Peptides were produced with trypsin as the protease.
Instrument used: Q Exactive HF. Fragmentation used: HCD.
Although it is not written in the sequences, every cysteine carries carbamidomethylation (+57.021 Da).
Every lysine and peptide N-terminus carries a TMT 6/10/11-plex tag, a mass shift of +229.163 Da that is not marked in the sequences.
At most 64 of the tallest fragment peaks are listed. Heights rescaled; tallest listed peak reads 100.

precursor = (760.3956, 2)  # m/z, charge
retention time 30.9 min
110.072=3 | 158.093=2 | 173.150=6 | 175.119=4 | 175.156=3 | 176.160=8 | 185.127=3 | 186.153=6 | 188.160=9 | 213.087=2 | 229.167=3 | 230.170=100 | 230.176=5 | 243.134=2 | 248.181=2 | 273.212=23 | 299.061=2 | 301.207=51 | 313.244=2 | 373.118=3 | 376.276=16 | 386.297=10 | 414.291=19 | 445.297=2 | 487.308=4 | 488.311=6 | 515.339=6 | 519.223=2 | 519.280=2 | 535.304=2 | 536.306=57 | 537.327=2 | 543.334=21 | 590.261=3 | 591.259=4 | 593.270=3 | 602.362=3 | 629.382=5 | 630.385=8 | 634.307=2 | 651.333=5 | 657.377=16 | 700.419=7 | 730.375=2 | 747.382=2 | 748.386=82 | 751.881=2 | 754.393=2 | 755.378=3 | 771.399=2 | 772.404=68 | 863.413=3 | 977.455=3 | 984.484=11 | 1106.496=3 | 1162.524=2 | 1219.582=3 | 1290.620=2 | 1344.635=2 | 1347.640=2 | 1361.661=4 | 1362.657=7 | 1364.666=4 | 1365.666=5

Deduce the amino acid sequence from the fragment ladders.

The precursor is at m/z 760.3956, its charge is 2+, and its neutral mass is 1518.777 Da.

y ladder (C-terminus first), start = water + proton (19.018):
y1 376.276: +357.258 = K(+229.16)
y2 536.306: +160.030 = C(+57.02)
y3 651.333: +115.027 = D
y4 748.386: +97.053 = P
y5 863.413: +115.027 = D
y6 977.455: +114.042 = N
y7 1106.496: +129.041 = E
y8 1219.582: +113.086 = L/I
Last y ion to whole peptide (MH+): 300.20 = A with the terminal +229.16

b series, read from the N-terminus, starting from a proton (1.007):
b1 301.207: +300.200 = A with the terminal +229.16
b2 414.291: +113.084 = L/I
b3 543.334: +129.043 = E
b4 657.377: +114.043 = N
b5 772.404: +115.027 = D
b7 984.484: +212.080 = possibly D + P (order not shown)
MH+ less water exceeds the last b ion by 517.29, corresponding to possibly C(+57.02) + K(+229.16) (order not shown)

The spectrum matches ALENDPDCK, whose calculated mass is 1518.775 Da. The ladders do not distinguish L from I.

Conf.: 99%
What each peak is: 213.09 int DP | 230.17 intact tag | 243.13 int LE | 273.21 a1 | 301.21 b1 | 373.12 int PDC | 376.28 y1 | 386.30 a2 | 414.29 b2 | 515.34 a3 | 519.28 y2-NH3 | 536.31 y2 | 543.33 b3 | 629.38 a4 | 634.31 y3-NH3 | 651.33 y3 | 657.38 b4 | 730.38 y4-H2O | 748.39 y4 | 751.88 p-NH3^2 | 754.39 b5-H2O | 755.38 b5-NH3 | 772.40 b5 | 863.41 y5 | 977.46 y6 | 984.48 b7 | 1106.50 y7 | 1219.58 y8